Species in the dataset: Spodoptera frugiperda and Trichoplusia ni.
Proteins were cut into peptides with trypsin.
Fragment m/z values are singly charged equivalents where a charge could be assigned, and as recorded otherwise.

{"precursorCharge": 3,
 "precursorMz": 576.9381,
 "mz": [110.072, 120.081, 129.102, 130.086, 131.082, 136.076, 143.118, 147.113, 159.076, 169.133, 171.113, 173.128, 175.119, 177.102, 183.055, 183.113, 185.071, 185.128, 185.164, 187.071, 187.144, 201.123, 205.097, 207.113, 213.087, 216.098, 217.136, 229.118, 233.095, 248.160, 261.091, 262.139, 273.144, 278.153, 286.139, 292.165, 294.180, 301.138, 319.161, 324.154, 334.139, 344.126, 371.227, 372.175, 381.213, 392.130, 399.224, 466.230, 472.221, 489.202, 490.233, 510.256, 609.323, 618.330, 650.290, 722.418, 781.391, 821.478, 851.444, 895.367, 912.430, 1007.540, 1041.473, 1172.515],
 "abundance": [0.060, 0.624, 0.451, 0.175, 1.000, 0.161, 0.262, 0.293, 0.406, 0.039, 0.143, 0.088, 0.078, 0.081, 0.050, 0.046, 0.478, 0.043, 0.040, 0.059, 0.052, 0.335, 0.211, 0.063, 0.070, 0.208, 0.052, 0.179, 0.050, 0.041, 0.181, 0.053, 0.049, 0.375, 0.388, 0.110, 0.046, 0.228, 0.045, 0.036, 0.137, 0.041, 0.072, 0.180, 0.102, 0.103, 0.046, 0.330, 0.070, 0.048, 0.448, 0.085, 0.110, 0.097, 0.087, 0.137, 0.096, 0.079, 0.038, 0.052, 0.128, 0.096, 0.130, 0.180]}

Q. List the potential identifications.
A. SAGLDIMEMYKPDMK, 0.99

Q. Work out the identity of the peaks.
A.
129.10: y1-18
130.09: y1-17
131.08: a2
136.08: Y immonium
147.11: y1
159.08: b2
216.10: b3
278.15: y2
286.14: internal GLD
344.13: internal PDM
392.13: internal MEM
399.22: internal GLDI
472.22: y4-18
489.20: internal DIME
490.23: y4
618.33: y5
781.39: y6
912.43: y7
1041.47: y8
1172.52: y9

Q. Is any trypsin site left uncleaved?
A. No, none.

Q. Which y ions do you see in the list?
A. y1, y2, y4, y5, y6, y7, y8 and y9.